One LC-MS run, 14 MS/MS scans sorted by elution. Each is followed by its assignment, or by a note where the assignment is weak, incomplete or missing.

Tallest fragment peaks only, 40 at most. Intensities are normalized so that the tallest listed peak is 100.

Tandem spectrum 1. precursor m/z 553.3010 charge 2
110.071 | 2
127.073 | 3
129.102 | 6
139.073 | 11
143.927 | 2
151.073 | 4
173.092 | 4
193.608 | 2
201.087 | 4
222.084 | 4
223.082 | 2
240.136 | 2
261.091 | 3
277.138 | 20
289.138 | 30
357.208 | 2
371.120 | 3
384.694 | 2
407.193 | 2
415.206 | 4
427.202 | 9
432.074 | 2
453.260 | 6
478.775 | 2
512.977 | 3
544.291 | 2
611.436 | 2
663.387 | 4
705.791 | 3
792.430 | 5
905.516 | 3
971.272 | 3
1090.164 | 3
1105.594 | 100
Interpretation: AEIEKKKEM
ID confidence: 90%
Formula: C47H84N12O16S
Theoretical neutral mass: 1104.5849 Da
Bonds covered: 5 of 8
Organism: Homo sapiens
Neutral mass: 1104.587 Da
Fragment assignments: y3 +KEM 407.193, y5 +KK 663.387, y6 +E 792.430, y7 +I 905.516, y7²⁺ 453.260, b2 +AE 201.087, b8²⁺ 478.775, y2-H2O 261.091, a2 173.092, precursor-H2O²⁺ 544.291, precursor 1105.594

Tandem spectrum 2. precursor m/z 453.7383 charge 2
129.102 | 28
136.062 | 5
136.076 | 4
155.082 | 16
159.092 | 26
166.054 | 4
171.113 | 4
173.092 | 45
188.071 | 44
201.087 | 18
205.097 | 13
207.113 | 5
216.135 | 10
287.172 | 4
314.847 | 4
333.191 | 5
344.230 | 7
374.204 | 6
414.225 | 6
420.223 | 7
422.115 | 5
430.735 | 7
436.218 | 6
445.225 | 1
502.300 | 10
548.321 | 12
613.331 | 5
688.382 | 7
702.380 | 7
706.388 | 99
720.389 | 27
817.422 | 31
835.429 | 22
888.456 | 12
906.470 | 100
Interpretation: AEGTKSKW
ID confidence: 99%
Formula: C40H63N11O13
Theoretical neutral mass: 905.4607 Da
Bonds covered: 6 of 7
Organism: Homo sapiens
Neutral mass: 905.462 Da
Fragment assignments: y1 +W 205.097, y2 +K 333.191, y3 +S 420.223, y4 +K 548.321, y6 +GT 706.388, y7 +E 835.429, b2 +AE 201.087, b7 702.380, y6-H2O 688.382, y7-H2O 817.422, a2 173.092, precursor-NH3²⁺ 445.225, precursor 906.470, internal-KS 216.135, internal-GTK 287.172, internal-KSK 344.230, internal-GTKS 374.204, imm(W) 159.092

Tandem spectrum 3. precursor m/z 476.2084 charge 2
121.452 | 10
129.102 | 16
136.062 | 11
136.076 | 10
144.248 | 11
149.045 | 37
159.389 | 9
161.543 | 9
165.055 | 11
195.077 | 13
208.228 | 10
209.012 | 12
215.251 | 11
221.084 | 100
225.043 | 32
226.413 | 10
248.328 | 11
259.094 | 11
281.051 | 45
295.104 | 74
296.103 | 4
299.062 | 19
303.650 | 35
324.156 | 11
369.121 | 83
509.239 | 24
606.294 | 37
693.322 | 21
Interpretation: EESPSKAGM[+15.9949]
ID confidence: 90%
Formula: C37H62N10O17S
Theoretical neutral mass: 950.4015 Da
Bonds covered: 3 of 8
Organism: Homo sapiens
Neutral mass: 950.402 Da
Fragment assignments: y5 509.239, y6 +P 606.294, y6²⁺ 303.650, y7 +S 693.322, b2 +EE 259.094

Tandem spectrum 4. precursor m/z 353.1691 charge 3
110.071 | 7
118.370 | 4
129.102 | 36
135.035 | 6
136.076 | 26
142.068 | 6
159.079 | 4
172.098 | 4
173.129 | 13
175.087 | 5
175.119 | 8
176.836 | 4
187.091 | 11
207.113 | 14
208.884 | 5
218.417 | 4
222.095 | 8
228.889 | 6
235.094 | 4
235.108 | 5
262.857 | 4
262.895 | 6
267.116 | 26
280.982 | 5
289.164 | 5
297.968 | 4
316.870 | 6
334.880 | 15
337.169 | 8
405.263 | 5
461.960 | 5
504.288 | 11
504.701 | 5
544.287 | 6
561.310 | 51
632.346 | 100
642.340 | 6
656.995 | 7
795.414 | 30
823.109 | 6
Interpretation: MMYAGSKNR
ID confidence: 99%
Formula: C43H72N14O13S2
Theoretical neutral mass: 1056.4845 Da
Bonds covered: 6 of 8
Organism: Homo sapiens
Neutral mass: 1056.485 Da
Fragment assignments: y1 +R 175.119, y2 +N 289.164, y4 +SK 504.288, y5 +G 561.310, y6 +A 632.346, y7 +Y 795.414, y5-NH3 544.287, a2 235.094, internal-YA-CO 207.113, internal-YA 235.108, imm(Y) 136.076

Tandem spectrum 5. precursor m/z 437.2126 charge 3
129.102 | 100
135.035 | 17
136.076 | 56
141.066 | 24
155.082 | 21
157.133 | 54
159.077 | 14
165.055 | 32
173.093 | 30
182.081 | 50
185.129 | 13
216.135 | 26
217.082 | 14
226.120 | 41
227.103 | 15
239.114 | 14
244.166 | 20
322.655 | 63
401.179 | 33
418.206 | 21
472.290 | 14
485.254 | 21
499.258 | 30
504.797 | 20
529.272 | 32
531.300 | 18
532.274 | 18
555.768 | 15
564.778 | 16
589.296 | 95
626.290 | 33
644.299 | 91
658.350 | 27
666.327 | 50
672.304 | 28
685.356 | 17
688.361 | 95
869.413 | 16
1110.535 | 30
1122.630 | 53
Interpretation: REDKDPQKMY
ID confidence: 99%
Formula: C55H88N16O19S
Theoretical neutral mass: 1308.6132 Da
Bonds covered: 6 of 9
Organism: Homo sapiens
Neutral mass: 1308.616 Da
Fragment assignments: y1 +Y 182.081, y5 666.327, b3 +RED 401.179, b4 +K 529.272, b5 +D 644.299, b5²⁺ 322.655, b7 +PQ 869.413, b8²⁺ +K 499.258, b9²⁺ +M 564.778, b5-H2O 626.290, b9-H2O 1110.535, b9-H2O²⁺ 555.768, internal-PQKM 485.254, imm(Y) 136.076

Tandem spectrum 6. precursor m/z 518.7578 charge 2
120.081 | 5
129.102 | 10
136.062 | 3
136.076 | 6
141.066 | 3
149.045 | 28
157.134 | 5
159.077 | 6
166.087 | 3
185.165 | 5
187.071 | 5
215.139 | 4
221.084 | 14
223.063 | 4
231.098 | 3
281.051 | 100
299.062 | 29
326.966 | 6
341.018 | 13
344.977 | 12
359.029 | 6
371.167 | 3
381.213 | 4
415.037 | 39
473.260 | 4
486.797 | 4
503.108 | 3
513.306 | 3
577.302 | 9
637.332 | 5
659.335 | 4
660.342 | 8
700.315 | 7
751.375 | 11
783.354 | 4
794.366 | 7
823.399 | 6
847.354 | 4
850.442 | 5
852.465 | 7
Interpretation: GEVNANAKSF
ID confidence: 90%
Formula: C44H69N13O16
Theoretical neutral mass: 1035.4985 Da
Bonds covered: 5 of 9
Organism: Homo sapiens
Neutral mass: 1035.501 Da
Fragment assignments: y1 +F 166.087, y3 +KS 381.213, y6 +ANA 637.332, y7 +N 751.375, y8 +V 850.442, b2 +GE 187.071, a2 159.077, imm(F) 120.081

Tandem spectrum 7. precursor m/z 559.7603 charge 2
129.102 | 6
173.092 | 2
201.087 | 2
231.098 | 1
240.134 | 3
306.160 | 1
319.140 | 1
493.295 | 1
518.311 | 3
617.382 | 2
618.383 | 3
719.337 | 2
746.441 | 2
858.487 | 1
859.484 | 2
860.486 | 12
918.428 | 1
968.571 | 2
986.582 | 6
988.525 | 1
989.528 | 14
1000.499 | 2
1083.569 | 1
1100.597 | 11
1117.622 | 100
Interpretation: AEAQSLAEHY
ID confidence: 90%
Formula: C48H71N13O18
Theoretical neutral mass: 1117.5040 Da
Bonds covered: 3 of 9
Organism: Homo sapiens
Neutral mass: 1117.506 Da
Fragment assignments: y2 +HY 319.140, y6 719.337, y8 +AQ 918.428, b2 +AE 201.087, a2 173.092
Probably mixed in: KENQVIVRM [z=2] - y2 306.160, y4 518.311, y5 617.382, y7 859.484, y8 988.525

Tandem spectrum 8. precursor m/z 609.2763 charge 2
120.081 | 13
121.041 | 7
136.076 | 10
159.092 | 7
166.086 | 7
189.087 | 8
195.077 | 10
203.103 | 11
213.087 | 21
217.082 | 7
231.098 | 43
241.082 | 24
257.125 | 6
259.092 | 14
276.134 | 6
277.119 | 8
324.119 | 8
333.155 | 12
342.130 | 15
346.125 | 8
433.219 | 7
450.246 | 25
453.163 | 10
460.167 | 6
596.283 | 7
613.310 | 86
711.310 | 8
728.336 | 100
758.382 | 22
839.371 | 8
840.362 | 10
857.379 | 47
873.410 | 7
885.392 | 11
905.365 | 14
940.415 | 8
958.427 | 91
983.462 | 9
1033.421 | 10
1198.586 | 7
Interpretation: SEQDPEKAWGA
ID confidence: 90%
Formula: C52H76N14O20
Theoretical neutral mass: 1216.5360 Da
Bonds covered: 4 of 10
Organism: Homo sapiens
Neutral mass: 1216.538 Da
Fragment assignments: y3 +WGA 333.155, y7 758.382, y8 +D 873.410, b2 +SE 217.082, b4 +QD 460.167, b8 885.392, y9-H2O 983.462, a2 189.087, imm(W) 159.092
Probably mixed in: EETEDYRQF [z=2] - y1 166.086, b2 259.092, y3 450.246, y4 613.310, y5 728.336, y6 857.379, y7 958.427

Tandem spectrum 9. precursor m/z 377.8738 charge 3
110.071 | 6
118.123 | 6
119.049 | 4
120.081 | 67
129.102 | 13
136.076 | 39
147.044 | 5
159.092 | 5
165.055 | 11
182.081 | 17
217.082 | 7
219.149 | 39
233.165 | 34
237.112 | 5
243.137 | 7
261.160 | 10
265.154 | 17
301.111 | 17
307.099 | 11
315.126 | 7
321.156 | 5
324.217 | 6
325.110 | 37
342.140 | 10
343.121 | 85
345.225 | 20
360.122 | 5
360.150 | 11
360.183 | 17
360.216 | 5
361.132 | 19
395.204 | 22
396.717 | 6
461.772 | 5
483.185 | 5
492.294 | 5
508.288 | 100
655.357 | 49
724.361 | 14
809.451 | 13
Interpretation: SEHEKIILY
ID confidence: 90%
Formula: C52H82N12O16
Theoretical neutral mass: 1130.5972 Da
Bonds covered: 4 of 8
Organism: Homo sapiens
Neutral mass: 1130.600 Da
Fragment assignments: y1 +Y 182.081, b2 +SE 217.082, b4 +HE 483.185, b6 +KI 724.361, imm(H) 110.071, imm(Y) 136.076

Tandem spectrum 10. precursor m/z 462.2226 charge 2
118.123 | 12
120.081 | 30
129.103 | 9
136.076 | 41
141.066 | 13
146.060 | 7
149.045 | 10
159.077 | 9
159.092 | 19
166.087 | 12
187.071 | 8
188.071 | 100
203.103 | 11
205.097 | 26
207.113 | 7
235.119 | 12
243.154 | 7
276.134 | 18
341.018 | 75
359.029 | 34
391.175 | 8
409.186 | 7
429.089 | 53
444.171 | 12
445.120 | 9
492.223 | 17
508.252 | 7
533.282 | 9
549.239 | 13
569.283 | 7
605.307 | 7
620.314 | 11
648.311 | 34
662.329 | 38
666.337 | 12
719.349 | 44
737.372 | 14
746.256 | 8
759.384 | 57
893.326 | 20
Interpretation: ADAPHGVAW
ID confidence: 99%
Formula: C42H58N12O12
Theoretical neutral mass: 922.4297 Da
Bonds covered: 7 of 8
Organism: Homo sapiens
Neutral mass: 922.431 Da
Fragment assignments: y1 +W 205.097, y2 +A 276.134, y5 +HGV 569.283, y6 +P 666.337, y7 +A 737.372, b2 +AD 187.071, b5 +APH 492.223, b6 +G 549.239, b7 +V 648.311, b8 +A 719.349, a2 159.077, a7 620.314, imm(W) 159.092

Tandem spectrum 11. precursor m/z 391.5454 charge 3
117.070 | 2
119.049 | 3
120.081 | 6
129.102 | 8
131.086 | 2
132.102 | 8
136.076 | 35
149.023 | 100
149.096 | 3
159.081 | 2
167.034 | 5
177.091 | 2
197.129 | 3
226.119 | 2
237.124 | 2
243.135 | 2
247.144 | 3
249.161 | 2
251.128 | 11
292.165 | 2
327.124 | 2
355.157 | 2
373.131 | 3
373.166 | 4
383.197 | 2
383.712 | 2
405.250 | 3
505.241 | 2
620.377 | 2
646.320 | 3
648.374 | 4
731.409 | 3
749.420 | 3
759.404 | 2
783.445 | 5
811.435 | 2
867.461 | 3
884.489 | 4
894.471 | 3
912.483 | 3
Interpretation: KYKDIYTEL
ID confidence: 99%
Formula: C55H85N11O17
Theoretical neutral mass: 1171.6125 Da
Bonds covered: 5 of 8
Organism: Homo sapiens
Neutral mass: 1171.614 Da
Fragment assignments: y1 +L 132.102, b2 +KY 292.165, b5 +KDI 648.374, b6 +Y 811.435, b7 +T 912.483, y2-H2O 243.135, b7-H2O 894.471, a5 620.377, a6 783.445, a7 884.489, imm(Y) 136.076

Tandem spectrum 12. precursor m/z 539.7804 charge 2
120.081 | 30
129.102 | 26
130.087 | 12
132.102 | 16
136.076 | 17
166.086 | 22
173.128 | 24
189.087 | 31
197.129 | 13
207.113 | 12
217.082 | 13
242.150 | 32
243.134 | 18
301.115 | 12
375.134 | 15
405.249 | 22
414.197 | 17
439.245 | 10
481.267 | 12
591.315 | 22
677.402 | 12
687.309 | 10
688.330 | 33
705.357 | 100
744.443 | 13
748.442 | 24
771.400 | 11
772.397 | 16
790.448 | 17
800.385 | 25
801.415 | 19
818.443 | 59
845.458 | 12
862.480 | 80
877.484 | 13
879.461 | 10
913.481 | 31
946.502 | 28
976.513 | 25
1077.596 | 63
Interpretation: SENAERILF
ID confidence: 99%
Formula: C47H75N13O16
Theoretical neutral mass: 1077.5455 Da
Bonds covered: 6 of 8
Organism: Homo sapiens
Neutral mass: 1077.546 Da
Fragment assignments: y1 +F 166.086, y5 677.402, y6 +A 748.442, y7 +N 862.480, b2 +SE 217.082, b6 687.309, b7 +I 800.385, b8 +L 913.481, y7-NH3 845.458, a2 189.087, a7 772.397, imm(F) 120.081
Probably mixed in: KYIGENLQL [z=2] - y1 132.102, b3 405.249, b5 591.315, b6 705.357, b7 818.443, b8 946.502

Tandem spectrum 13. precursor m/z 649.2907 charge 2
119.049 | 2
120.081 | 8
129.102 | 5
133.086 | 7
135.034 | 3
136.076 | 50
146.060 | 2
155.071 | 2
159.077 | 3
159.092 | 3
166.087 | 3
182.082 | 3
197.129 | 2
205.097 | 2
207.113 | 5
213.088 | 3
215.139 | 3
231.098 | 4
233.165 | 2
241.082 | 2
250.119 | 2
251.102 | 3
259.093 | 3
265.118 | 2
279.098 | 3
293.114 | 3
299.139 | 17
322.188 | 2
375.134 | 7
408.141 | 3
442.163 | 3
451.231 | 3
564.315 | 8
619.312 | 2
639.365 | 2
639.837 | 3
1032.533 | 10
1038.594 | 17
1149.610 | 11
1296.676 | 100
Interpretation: YYDYEIERF
ID confidence: 98%
Formula: C62H80N12O19
Theoretical neutral mass: 1296.5663 Da
Bonds covered: 5 of 8
Organism: Homo sapiens
Neutral mass: 1296.567 Da
Fragment assignments: y1 +F 166.087, y2 +R 322.188, y3 +E 451.231, y4 +I 564.315, b3 +YYD 442.163, a2 299.139, internal-DYE 408.141, imm(F) 120.081, imm(Y) 136.076

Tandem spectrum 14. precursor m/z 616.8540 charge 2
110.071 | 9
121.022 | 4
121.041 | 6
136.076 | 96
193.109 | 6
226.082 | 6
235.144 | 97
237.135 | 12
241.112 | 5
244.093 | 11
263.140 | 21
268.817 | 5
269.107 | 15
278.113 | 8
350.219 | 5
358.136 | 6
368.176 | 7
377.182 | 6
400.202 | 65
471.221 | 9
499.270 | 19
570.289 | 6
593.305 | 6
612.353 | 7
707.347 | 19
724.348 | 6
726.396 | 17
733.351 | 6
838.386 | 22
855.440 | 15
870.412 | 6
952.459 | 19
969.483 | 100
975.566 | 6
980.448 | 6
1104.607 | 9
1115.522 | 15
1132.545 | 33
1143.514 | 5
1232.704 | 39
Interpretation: KENEALLLRF
ID confidence: 60%
Other possibilities: anything else [40%]
Neutral mass: 1231.693 Da
Fragment assignments: y8 975.566, y9 +E 1104.607, precursor 1232.704
Probably mixed in: VYNENLVHMI [z=2] - b2 263.140, b3 377.182, y3 400.202, y4 499.270, y5 612.353, y6 726.396, b6 733.351, y7 855.440, b8 969.483, y9 1132.545

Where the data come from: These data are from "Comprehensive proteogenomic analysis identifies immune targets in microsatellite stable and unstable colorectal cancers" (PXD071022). The analysed material came from Homo sapiens. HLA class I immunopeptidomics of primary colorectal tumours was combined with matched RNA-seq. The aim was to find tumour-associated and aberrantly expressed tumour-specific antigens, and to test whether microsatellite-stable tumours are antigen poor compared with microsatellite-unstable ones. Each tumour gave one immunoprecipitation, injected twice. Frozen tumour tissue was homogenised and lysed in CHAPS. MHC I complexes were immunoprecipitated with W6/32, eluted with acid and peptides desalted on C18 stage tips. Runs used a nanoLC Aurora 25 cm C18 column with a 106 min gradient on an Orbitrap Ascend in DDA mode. Sample details: material: primary tumor tissue (sigmoid colon); clinical group: colon adenocarcinoma; extract: HLA class I peptides (W6/32 immunoprecipitation). The peptides were not produced by a protease digestion step. Spectra from Orbitrap Ascend.